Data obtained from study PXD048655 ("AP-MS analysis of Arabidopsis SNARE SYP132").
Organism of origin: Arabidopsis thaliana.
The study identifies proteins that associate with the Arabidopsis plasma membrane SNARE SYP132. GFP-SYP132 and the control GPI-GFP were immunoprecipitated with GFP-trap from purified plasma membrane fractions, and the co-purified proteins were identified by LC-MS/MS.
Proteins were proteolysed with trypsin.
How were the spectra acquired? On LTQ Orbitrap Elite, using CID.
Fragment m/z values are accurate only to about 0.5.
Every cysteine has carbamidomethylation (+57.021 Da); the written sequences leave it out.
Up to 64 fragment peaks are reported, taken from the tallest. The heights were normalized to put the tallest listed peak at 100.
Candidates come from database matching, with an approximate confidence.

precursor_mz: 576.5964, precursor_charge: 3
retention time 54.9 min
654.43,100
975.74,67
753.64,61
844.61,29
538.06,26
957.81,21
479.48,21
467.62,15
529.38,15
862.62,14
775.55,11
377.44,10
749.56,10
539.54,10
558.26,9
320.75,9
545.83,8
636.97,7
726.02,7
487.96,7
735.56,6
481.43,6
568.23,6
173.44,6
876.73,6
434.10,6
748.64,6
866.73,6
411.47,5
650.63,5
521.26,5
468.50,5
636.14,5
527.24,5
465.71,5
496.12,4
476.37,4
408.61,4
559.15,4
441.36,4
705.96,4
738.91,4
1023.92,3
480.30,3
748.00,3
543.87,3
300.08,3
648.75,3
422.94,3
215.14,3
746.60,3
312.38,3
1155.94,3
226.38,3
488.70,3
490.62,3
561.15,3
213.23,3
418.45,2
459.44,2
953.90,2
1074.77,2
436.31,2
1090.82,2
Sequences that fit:
1) SPSWTTDSLVDW[Trp->Kynurenin]DSK (0.85)
2) none of these (0.15)
Calculated monoisotopic mass: 1726.7686 Da
Explained intensity: 63%
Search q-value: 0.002
Source protein: Beta-D-glucopyranosyl abscisate beta-glucosidase (BGLU18, Q9SE50)
Organism: Arabidopsis thaliana
Fragment assignments: 654.43 y5; 975.74 b9; 753.64 y6; 844.61 b8-H2O; 538.06 b10++; 957.81 b9-H2O; 479.48 b9-H2O++; 862.62 b8; 775.55 b7; 377.44 y6++; 539.54 y4; 735.56 y6-H2O; 434.10 y7++; 866.73 y7; 636.14 y11++; 1074.77 b10